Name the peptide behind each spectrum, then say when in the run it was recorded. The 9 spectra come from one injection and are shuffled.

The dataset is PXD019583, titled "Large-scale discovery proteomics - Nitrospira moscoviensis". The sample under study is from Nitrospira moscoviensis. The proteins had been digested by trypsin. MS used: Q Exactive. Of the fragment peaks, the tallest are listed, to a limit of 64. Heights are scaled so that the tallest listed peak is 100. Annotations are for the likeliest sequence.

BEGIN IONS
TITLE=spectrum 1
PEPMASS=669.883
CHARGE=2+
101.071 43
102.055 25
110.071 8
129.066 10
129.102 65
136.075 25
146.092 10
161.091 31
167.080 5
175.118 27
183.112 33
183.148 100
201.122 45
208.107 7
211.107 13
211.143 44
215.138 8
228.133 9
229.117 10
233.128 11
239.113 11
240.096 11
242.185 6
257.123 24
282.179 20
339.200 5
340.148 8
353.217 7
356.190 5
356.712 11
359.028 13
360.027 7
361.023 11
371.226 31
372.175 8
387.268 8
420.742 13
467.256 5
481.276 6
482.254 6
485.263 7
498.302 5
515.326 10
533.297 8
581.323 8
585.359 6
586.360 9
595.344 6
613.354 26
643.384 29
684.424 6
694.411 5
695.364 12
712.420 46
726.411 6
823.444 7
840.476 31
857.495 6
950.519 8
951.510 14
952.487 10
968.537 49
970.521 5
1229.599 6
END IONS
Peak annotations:
| m/z | ion |
|---|---|
| 101.071 | Q immonium |
| 102.055 | E immonium |
| 161.091 | y2 |
| 242.185 | b2 |
| 282.179 | internal-PIA |
| 339.200 | internal-QPI |
| 353.217 | b3-H2O |
| 356.190 | internal-VQQ |
| 356.712 | b6++ |
| 371.226 | b3 |
| 372.175 | internal-LEE |
| 420.742 | b7++ |
| 467.256 | internal-QQPI |
| 482.254 | b4-H2O |
| 533.297 | b9++ |
| 581.323 | b10-NH3++ |
| 585.359 | a5 |
| 595.344 | b5-H2O |
| 613.354 | b5 |
| 684.424 | a6 |
| 694.411 | b6-H2O |
| 712.420 | b6 |
| 726.411 | y7 |
| 823.444 | b7-NH3 |
| 840.476 | b7 |
| 950.519 | b8-H2O |
| 951.510 | b8-NH3 |
| 968.537 | b8 |
Assignment: KLEELVQQPIAA (very strong, 99%)
Probable second peptide in the scan: EVELKNPYENM[Oxidation]GAQLVR, charge 3, m/z 669.34; its peaks: y1 175.118, b2 229.117, y3 387.268, y4 515.326, y5 586.360, y6 643.384
Eluted at 53.9 min

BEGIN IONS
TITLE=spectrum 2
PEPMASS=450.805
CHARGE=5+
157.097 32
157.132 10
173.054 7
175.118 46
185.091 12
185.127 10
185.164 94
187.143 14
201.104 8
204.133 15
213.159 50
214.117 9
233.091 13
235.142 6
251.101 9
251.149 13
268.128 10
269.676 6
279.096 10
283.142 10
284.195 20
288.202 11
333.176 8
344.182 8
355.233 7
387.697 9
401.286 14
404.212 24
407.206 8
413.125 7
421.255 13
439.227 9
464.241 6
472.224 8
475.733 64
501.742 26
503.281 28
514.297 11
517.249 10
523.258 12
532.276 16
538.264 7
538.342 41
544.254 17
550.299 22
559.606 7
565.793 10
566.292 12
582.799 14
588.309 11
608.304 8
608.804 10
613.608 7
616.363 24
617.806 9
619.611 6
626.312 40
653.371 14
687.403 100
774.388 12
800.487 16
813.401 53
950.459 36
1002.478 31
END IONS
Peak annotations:
| m/z | ion |
|---|---|
| 175.118 | y1 |
| 214.117 | b3 |
| 344.182 | y5++ |
| 387.697 | y6++ |
| 421.255 | y3 |
| 472.224 | y11+++ |
| 501.742 | y8++ |
| 544.254 | y13+++ |
| 550.299 | y4 |
| 565.793 | y9++ |
| 566.292 | y9++ M+1 |
| 774.388 | y6 |
| 1002.478 | y8 |
Assignment: GGVYDGATDM[Oxidation]HKPMSHEFVR (very strong, 99%)
Eluted at 33.5 min

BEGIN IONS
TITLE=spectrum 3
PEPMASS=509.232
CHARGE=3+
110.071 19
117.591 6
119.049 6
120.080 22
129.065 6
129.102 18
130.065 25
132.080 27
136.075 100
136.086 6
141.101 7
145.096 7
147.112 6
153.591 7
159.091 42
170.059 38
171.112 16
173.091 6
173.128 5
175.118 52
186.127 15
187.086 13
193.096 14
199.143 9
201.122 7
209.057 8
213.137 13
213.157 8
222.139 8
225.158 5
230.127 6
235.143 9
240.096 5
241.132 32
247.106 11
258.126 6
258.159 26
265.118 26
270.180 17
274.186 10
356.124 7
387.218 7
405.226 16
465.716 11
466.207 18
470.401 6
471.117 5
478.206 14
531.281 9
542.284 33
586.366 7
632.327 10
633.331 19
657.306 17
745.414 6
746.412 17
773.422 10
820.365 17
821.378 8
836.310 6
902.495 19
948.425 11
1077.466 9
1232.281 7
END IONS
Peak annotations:
| m/z | ion |
|---|---|
| 110.071 | H immonium |
| 136.075 | Y immonium |
| 159.091 | W immonium |
| 175.118 | y1 |
| 258.159 | a2 |
| 274.186 | y2 |
| 405.226 | y3 |
| 465.716 | y7-H2O++ |
| 466.207 | y7-NH3++ |
| 542.284 | y4 |
| 657.306 | y5 |
| 820.365 | y6 |
| 948.425 | y7 |
| 1077.466 | y8 |
Assignment: WVYEQYDHMVR (very strong, 99%)
Probable second peptide in the scan: IGVLTALGDR, charge 2, m/z 507.80; its peaks: b2 171.112, b3 270.180, y5 531.281, y6 632.327, y7 745.414
Eluted at 55.3 min

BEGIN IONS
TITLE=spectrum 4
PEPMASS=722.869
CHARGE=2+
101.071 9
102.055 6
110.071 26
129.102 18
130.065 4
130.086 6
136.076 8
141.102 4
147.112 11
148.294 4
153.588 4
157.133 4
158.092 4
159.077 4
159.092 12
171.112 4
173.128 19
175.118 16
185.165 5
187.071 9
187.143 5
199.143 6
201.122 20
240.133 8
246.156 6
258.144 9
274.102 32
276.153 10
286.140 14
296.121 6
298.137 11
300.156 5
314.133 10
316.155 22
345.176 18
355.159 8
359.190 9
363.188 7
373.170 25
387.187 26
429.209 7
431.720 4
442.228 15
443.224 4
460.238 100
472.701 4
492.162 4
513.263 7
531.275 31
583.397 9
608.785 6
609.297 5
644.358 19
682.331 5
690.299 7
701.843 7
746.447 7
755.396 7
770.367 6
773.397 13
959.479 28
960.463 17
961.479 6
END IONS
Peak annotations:
| m/z | ion |
|---|---|
| 102.055 | E immonium |
| 129.102 | y1-H2O |
| 130.086 | y1-NH3 |
| 147.112 | y1 |
| 159.077 | internal-DA-CO |
| 159.092 | W immonium |
| 171.112 | internal-AV |
| 173.128 | a2 |
| 187.071 | internal-DA |
| 201.122 | b2 |
| 258.144 | y2-H2O |
| 274.102 | internal-SDA |
| 276.153 | y2 |
| 286.140 | internal-DAV |
| 296.121 | internal-PSE-H2O |
| 298.137 | b3-H2O |
| 314.133 | internal-PSE |
| 345.176 | y3-H2O |
| 359.190 | a4 |
| 363.188 | y3 |
| 373.170 | internal-SDAV |
| 387.187 | b4 |
| 429.209 | internal-WEI |
| 442.228 | y4-H2O |
| 460.238 | y4 |
| 513.263 | y5-H2O |
| 531.275 | y5 |
| 644.358 | y6 |
| 755.396 | y7-H2O |
| 773.397 | y7 |
| 959.479 | y8 |
Assignment: ISDAVWEIAPSEK (very strong, 99%)
Eluted at 62.2 min

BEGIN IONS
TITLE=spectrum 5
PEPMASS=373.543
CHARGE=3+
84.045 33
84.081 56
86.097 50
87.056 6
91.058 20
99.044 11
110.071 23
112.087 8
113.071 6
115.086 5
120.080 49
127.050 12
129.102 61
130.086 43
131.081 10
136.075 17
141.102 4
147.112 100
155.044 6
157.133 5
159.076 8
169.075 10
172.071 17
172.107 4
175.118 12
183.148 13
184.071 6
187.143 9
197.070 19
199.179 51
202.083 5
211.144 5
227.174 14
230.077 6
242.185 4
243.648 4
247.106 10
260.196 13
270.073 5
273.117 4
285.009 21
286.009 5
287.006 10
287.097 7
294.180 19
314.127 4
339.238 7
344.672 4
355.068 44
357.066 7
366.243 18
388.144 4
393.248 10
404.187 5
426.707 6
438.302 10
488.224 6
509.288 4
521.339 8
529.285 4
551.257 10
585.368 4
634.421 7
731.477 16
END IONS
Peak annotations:
| m/z | ion |
|---|---|
| 84.081 | K-NH3 immonium |
| 86.097 | L/I immonium |
| 87.056 | N immonium |
| 120.080 | F immonium |
| 129.102 | y1-H2O |
| 130.086 | y1-NH3 |
| 131.081 | a2 |
| 147.112 | y1 |
| 159.076 | b2 |
| 273.117 | b3 |
| 287.097 | internal-GND |
| 294.180 | y2 |
| 339.238 | internal-PLK |
| 366.243 | y6++ |
| 388.144 | b4 |
| 393.248 | y3 |
| 438.302 | internal-PLKV |
| 509.288 | y9++ |
| 521.339 | y4 |
| 634.421 | y5 |
| 731.477 | y6 |
Assignment: TGNDPLKVFK (very strong, 99%)
Eluted at 35.2 min

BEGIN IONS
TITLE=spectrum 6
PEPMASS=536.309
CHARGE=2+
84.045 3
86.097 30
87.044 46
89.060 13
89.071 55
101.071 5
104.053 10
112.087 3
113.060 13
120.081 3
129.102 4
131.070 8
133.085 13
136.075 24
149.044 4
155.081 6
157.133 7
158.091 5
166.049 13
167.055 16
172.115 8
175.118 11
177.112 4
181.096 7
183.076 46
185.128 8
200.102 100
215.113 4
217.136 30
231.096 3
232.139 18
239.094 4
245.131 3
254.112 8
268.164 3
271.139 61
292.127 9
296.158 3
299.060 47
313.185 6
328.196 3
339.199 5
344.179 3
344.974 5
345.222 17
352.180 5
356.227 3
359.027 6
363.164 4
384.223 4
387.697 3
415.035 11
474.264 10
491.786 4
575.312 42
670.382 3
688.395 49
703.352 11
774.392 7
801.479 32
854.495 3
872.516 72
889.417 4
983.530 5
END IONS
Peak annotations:
| m/z | ion |
|---|---|
| 84.045 | E-H2O immonium |
| 86.097 | L/I immonium |
| 101.071 | Q immonium |
| 112.087 | R-NH3 immonium |
| 157.133 | internal-AL-CO |
| 158.091 | y1-NH3 |
| 175.118 | y1 |
| 183.076 | b2-NH3 |
| 185.128 | internal-AL |
| 200.102 | b2 |
| 215.113 | y2-NH3 |
| 231.096 | internal-TE |
| 232.139 | y2 |
| 254.112 | b3-NH3 |
| 271.139 | b3 |
| 313.185 | internal-QAL |
| 328.196 | y3-NH3 |
| 344.179 | internal-LTE |
| 345.222 | y3 |
| 356.227 | a4 |
| 384.223 | b4 |
| 474.264 | y4 |
| 491.786 | y9-H2O++ |
| 575.312 | y5 |
| 670.382 | y6-H2O |
| 688.395 | y6 |
| 801.479 | y7 |
| 872.516 | y8 |
Assignment: AQALLTELGR (very strong, 99%)
Eluted at 49.2 min

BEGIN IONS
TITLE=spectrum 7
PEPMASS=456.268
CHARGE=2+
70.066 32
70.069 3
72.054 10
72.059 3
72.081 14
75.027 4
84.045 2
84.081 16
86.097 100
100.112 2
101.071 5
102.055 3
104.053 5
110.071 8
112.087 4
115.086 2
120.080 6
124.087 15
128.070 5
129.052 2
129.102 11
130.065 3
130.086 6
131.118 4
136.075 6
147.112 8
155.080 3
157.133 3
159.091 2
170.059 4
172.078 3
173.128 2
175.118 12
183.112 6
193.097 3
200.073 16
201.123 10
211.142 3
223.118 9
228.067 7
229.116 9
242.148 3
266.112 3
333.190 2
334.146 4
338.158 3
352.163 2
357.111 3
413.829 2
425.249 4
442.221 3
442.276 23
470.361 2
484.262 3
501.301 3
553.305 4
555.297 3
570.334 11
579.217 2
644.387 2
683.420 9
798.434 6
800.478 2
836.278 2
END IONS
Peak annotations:
| m/z | ion |
|---|---|
| 70.066 | P immonium |
| 84.045 | Q-NH3 immonium |
| 86.097 | L/I immonium |
| 101.071 | Q immonium |
| 112.087 | R-NH3 immonium |
| 155.080 | internal-GP |
| 175.118 | y1 |
| 201.123 | a2 |
| 211.142 | internal-PL |
| 229.116 | b2 |
| 242.148 | internal-LQ |
| 425.249 | y4-NH3 |
| 442.276 | y4 |
| 553.305 | y5-NH3 |
| 570.334 | y5 |
| 683.420 | y6 |
| 798.434 | y7 |
Assignment: LDLQGPLR (very strong, 99%)
Eluted at 45.7 min

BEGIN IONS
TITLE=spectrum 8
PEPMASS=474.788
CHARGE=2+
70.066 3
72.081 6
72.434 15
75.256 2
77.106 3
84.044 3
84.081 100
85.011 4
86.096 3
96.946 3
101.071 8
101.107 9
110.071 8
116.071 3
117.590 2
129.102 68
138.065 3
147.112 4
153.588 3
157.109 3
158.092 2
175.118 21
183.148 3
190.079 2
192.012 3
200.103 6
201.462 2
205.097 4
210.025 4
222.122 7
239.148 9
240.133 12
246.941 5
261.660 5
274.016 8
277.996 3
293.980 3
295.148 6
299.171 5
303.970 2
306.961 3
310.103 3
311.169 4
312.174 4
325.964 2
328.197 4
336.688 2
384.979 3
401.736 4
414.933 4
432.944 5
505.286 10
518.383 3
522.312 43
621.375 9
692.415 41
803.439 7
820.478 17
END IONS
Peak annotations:
| m/z | ion |
|---|---|
| 70.066 | P immonium |
| 72.081 | V immonium |
| 84.044 | Q-NH3 immonium |
| 84.081 | K-NH3 immonium |
| 86.096 | L/I immonium |
| 101.071 | Q immonium |
| 101.107 | a1 |
| 110.071 | H immonium |
| 157.109 | y1-H2O |
| 158.092 | y1-NH3 |
| 175.118 | y1 |
| 200.103 | internal-QA |
| 239.148 | b2-H2O |
| 240.133 | b2-NH3 |
| 261.660 | y4++ |
| 295.148 | y2-NH3 |
| 299.171 | internal-QAV |
| 311.169 | b3-NH3 |
| 312.174 | y2 |
| 328.197 | b3 |
| 505.286 | y4-NH3 |
| 522.312 | y4 |
| 621.375 | y5 |
| 692.415 | y6 |
| 803.439 | y7-NH3 |
| 820.478 | y7 |
Assignment: KQAVPLHR (very strong, 99%)
Eluted at 4.0 min

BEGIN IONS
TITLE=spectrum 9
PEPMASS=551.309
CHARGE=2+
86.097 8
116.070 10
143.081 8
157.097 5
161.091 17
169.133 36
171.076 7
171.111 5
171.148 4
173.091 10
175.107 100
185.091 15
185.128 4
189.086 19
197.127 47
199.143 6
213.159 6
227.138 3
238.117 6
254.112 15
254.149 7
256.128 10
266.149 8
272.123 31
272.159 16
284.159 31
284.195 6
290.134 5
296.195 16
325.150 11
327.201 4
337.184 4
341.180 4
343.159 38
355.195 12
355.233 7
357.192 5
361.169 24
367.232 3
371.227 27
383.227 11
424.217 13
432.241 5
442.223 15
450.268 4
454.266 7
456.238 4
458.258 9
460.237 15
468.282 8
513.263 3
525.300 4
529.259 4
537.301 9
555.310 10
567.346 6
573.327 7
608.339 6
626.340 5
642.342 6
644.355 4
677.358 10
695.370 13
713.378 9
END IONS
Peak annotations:
| m/z | ion |
|---|---|
| 86.097 | L/I immonium |
| 157.097 | y2-H2O |
| 161.091 | a2 |
| 169.133 | internal-PV-CO |
| 171.076 | b2-H2O |
| 171.111 | internal-AV |
| 171.148 | internal-VV-CO |
| 173.091 | internal-TA |
| 175.107 | y2 |
| 185.091 | internal-SP |
| 185.128 | internal-LA |
| 189.086 | b2 |
| 197.127 | internal-PV |
| 199.143 | internal-VV |
| 213.159 | internal-VL |
| 238.117 | internal-ASP-H2O |
| 254.149 | internal-TAV-H2O |
| 256.128 | internal-ASP |
| 266.149 | internal-SPV-H2O |
| 272.123 | b3-H2O |
| 272.159 | internal-TAV |
| 284.159 | internal-SPV |
| 284.195 | internal-AVL |
| 290.134 | b3 |
| 296.195 | internal-PVV |
| 343.159 | b4-H2O |
| 355.195 | internal-ASPV |
| 355.233 | internal-AVLA |
| 361.169 | b4 |
| 371.227 | y4 |
| 383.227 | internal-SPVV |
| 432.241 | a5 |
| 442.223 | b5-H2O |
| 458.258 | y5 |
| 460.237 | b5 |
| 555.310 | b6-H2O |
| 573.327 | b6 |
| 644.355 | b7 |
| 713.378 | b8-H2O |
Assignment: STTAVLASPVVG (very strong, 99%)
Eluted at 54.2 min